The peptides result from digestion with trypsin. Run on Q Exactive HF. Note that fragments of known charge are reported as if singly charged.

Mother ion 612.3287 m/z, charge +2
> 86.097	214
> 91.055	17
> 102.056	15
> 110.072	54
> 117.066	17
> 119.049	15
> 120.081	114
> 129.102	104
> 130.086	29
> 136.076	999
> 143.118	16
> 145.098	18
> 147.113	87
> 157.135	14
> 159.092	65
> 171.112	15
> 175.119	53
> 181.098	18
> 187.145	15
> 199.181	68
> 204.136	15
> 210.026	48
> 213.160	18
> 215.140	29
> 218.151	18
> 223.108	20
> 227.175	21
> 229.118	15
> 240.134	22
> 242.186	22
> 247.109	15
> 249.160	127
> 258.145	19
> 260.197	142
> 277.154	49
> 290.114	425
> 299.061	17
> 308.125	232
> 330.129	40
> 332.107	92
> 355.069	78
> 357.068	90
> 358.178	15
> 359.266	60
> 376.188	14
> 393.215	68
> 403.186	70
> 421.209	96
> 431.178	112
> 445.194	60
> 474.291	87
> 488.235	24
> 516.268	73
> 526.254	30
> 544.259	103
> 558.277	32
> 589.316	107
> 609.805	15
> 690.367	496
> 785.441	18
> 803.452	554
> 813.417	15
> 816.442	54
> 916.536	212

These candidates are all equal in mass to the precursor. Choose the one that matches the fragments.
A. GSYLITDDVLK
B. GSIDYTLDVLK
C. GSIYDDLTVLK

The answer is A. Matched b and y ions by option: 10 for A, 5 for B and 6 for C.

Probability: 99%
Peak annotations:
| m/z | ion |
|---|---|
| 136.076 | Imm-Y |
| 803.452 | y(7) |
| 690.367 | y(6) |
| 290.114 | b(3)-H2O |
| 308.125 | b(3) |
| 86.097 | Imm-L/I |
| 916.536 | y(8) |
| 260.197 | y(2) |
| 249.160 | internal YL-CO |
| 431.178 | internal TDDV |
| 589.316 | y(5) |
| 129.102 | y(1)-H2O |
| 421.209 | b(4) |
| 332.107 | internal TDD |
| 147.113 | y(1) |
| 474.291 | y(4) |
| 199.181 | internal LI-CO |
| 393.215 | a(4) |
| 445.194 | internal ITDD |
| 359.266 | y(3) |
| 277.154 | internal YL |
| 330.129 | internal DDV |
| 130.086 | y(1)-NH3 |
| 215.140 | internal IT |
| 242.186 | y(2)-H2O |
| 227.175 | internal LI |
| 785.441 | y(7)-H2O |
| 213.160 | internal VL |
| 117.066 | a(2) |
| 187.145 | internal IT-CO |